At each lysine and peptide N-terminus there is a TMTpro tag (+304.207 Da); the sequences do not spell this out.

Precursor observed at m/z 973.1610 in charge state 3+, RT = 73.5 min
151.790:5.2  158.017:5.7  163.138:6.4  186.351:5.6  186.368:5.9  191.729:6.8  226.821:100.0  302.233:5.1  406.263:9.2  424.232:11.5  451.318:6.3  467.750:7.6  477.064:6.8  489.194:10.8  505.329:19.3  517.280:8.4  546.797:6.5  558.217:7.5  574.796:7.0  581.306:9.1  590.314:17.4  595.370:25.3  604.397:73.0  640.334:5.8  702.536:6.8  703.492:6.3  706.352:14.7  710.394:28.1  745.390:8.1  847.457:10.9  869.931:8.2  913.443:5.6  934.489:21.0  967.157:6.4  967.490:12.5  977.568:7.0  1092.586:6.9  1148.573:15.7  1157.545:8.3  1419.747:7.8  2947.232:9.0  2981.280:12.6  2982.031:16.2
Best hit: TVVPFEDSMTSTAVDVSHDGSK (99%)
PTMs: only the fixed ones; Chemical formula: C113[13C]14H203N27[15N]4O44S; Calculated monoisotopic mass: 2916.4672 Da; Bonds covered: 14 of 21; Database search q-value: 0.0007; Protein: Dipeptidyl anminopeptidase (Bd2519, Q6MK90)
Annotation:
406.26: b1
424.23: y5^2
451.32: y1
467.75: y6^2
489.19: internal-PFED
505.33: b2
517.28: y7^2
574.80: y8^2
595.37: y3
604.40: b3
710.39: y4
847.46: y5
869.93: y14^2
913.44: y15^2
934.49: y6
967.16: p-H2O^3
967.49: p-NH3^3
977.57: b6
1092.59: b7
1148.57: y8
1157.55: y19^2
1419.75: y11

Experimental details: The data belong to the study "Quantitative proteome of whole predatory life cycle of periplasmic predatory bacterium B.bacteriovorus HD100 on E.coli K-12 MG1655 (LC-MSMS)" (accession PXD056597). The sample originates from Bdellovibrio bacteriovorus HD100. Conditions of this sample: strain: HD100 and K-12 MG1655; material: cell pellet; genotype: wild type; medium: Ca/HEPES buffer. The enzyme used for digestion was trypsin. MS/MS acquired on Orbitrap Fusion Lumos.